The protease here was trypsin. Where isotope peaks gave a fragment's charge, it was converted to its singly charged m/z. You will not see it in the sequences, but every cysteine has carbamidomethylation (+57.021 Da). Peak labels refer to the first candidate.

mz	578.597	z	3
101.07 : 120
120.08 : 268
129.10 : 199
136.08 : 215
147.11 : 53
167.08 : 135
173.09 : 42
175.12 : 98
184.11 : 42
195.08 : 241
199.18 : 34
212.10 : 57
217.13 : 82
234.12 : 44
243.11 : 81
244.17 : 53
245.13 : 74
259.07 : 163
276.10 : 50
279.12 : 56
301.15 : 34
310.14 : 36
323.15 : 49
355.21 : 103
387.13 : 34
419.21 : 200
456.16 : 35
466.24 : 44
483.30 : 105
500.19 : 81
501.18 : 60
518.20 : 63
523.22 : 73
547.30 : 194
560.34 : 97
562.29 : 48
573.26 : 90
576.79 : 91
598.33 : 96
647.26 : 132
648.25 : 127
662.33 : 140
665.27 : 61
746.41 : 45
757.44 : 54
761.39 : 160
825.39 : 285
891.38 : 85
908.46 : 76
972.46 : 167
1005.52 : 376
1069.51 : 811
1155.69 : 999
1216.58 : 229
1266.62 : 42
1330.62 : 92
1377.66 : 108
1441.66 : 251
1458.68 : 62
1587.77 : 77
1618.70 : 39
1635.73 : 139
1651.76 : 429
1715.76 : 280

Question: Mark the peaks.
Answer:
175.12,y1 +R
419.21,y3 +PM[+15.9949]
547.30,y4 +K
662.33,y5 +D
825.39,y6 +Y
972.46,y7 +F
1069.51,y8 +P
1216.58,y9 +F
1330.62,y10 +N
1458.68,y11 +Q
276.10,b2 +QM[+15.9949]
518.20,b4 +QN
665.27,b5 +F
355.21,y3-CH4SO
483.30,y4-CH4SO
598.33,y5-CH4SO
761.39,y6-CH4SO
908.46,y7-CH4SO
1005.52,y8-CH4SO
1266.62,y10-CH4SO
1441.66,y11-NH3
212.10,b2-CH4SO
259.07,b2-NH3
387.13,b3-NH3
500.19,b4-H2O
501.18,b4-NH3
647.26,b5-H2O
648.25,b5-NH3
891.38,b7-H2O
101.07,a1
217.13,internal FP-CO
243.11,internal QN
245.13,internal FP
523.22,internal PFYD
120.08,imm(F)
136.08,imm(Y)

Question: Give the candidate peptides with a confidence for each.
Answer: QM[+15.9949]QNFPFYDKPM[+15.9949]R
How sure: 99%

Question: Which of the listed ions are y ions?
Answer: y1, y3, y4, y5, y6, y7, y8, y9, y10 and y11.